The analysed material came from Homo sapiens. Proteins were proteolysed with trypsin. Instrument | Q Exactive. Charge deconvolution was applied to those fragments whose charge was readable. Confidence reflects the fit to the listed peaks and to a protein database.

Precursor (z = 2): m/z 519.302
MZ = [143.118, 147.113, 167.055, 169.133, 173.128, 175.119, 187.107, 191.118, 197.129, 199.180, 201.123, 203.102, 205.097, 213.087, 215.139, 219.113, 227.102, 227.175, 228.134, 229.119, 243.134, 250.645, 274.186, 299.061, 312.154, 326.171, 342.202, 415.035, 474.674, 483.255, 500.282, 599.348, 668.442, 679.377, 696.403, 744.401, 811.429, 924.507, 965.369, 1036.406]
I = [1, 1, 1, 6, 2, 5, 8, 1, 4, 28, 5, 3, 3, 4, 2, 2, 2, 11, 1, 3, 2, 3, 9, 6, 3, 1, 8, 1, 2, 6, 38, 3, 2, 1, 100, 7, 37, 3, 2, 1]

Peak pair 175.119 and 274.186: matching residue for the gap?
The step is 99.067; valine (V) has residue mass 99.068 and matches it.

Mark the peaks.
y6 (696.40); y4 (500.28); y7 (811.43); a2 (199.18); b2 (227.18); y2 (274.19); b3 (342.20); y4-NH3 (483.26); internal-PV-CO (169.13); y1 (175.12); internal-LD-CO (201.12); internal-PV (197.13); internal-DP (213.09); y5 (599.35); y8 (924.51); internal-LD (229.12); y4^2 (250.65); internal-DPV (312.15); internal-PE (227.10); y6-NH3 (679.38); internal-LDP (326.17)

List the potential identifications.
1. LLDPVPEVR 99%

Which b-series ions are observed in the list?
b2 and b3.

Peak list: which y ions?
y1, y2, y4, y5, y6, y7 and y8.

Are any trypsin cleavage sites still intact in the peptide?
It has none.